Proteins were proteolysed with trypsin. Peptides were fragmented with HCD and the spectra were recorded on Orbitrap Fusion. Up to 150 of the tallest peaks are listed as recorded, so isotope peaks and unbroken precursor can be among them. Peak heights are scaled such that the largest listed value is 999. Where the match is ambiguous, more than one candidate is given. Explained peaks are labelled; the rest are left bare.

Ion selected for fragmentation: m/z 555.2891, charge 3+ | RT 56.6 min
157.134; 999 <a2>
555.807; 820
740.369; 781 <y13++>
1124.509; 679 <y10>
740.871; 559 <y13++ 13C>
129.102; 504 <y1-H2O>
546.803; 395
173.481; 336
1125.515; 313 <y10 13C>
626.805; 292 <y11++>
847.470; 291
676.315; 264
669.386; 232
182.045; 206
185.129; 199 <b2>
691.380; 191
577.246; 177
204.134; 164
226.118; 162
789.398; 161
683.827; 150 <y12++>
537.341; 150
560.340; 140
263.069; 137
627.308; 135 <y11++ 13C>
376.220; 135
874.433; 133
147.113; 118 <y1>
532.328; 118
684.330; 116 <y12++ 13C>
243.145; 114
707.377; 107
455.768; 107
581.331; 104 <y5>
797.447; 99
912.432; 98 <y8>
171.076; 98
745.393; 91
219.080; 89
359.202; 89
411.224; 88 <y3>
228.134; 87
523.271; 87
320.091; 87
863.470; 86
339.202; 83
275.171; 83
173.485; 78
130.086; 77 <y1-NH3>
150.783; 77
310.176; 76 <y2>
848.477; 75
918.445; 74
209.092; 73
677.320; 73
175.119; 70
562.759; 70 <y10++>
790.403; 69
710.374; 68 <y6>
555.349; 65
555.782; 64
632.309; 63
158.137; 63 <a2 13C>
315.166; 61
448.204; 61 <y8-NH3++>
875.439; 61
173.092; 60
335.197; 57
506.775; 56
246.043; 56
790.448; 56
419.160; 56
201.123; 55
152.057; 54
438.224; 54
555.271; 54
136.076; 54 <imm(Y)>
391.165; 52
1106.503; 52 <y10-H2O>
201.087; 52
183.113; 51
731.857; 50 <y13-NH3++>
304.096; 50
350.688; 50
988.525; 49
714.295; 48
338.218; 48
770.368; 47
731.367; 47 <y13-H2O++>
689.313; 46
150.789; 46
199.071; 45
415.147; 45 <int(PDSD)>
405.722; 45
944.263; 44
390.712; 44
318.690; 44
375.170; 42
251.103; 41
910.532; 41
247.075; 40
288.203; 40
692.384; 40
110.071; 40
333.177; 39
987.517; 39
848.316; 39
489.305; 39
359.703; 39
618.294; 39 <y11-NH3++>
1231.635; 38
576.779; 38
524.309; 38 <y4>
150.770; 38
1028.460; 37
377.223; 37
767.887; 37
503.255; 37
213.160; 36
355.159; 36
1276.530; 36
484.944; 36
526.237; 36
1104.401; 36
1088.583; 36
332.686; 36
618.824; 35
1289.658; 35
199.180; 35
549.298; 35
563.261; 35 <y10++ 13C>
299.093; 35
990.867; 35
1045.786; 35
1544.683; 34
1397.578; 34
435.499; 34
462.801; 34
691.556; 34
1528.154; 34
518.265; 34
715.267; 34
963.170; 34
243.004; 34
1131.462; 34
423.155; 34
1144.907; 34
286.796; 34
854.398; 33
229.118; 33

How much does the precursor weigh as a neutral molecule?
First m/z − 1.00728, then × 3: 1662.845 Da.

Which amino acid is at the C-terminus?
Lysine [K].

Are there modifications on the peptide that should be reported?
No modification to report.

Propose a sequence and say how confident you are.
AILNKPDSDEGLTYK 99%

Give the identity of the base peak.
Peak at m/z 157.134, assigned a2: the first 2 residues (AI), charge 1+, minus CO.